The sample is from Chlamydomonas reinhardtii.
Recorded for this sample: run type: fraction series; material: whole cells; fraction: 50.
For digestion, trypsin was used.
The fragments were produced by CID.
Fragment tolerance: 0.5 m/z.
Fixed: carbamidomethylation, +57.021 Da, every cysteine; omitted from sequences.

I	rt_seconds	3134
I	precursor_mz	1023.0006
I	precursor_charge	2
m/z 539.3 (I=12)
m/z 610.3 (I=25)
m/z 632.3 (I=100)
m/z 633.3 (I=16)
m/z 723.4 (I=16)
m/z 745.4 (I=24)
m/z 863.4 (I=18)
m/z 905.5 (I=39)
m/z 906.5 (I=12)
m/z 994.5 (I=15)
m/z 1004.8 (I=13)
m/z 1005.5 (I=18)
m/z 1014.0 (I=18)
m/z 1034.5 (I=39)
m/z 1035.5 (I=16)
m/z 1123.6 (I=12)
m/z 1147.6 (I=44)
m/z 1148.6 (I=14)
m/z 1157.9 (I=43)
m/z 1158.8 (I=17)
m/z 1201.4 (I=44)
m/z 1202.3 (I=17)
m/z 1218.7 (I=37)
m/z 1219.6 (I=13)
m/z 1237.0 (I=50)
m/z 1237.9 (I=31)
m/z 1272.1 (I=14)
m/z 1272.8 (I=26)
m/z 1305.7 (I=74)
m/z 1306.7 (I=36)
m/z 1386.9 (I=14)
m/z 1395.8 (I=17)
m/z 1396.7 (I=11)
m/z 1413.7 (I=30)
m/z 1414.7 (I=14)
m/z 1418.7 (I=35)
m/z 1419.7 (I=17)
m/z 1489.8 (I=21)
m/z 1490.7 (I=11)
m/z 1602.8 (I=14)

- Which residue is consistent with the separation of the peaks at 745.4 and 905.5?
  Gap of 160.1 observed, consistent with residue mass 160.0 for cysteine (C) with carbamidomethylation.

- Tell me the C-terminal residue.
  R (arginine).

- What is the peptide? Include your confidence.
  QQADLALSALECLPEGSSR (99%)

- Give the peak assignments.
  632.3,y(6)
1305.7,y(12)
1147.6,y(10)
1034.5,y(9)
905.5,y(8)
1218.7,y(11)
1306.7,y(12) 13C
1418.7,y(13)
1413.7,b(13)
610.3,b(6)-NH3
745.4,y(7)
1489.8,y(14)
1014.0,p-H2O^2+
1419.7,y(13) 13C
1395.8,b(13)-H2O
633.3,y(6) 13C
1035.5,y(9) 13C
723.4,b(7)-NH3
994.5,b(10)-NH3
1414.7,b(13) 13C
1148.6,y(10) 13C
1602.8,y(15)
1219.6,y(11) 13C
906.5,y(8) 13C
539.3,b(5)-NH3
1123.6,b(11)-NH3
1490.7,y(14) 13C

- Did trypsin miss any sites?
  No, none.

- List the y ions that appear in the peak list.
  y6, y7, y8, y9, y10, y11, y12, y13, y14 and y15.

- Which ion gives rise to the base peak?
  The peak at m/z 632.3 is y(6): the last 6 residues (PEGSSR), charge 1+.

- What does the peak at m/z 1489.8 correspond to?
  Peak m/z 1489.8 -> y(14): the last 14 residues (ALSALECLPEGSSR), charge 1+.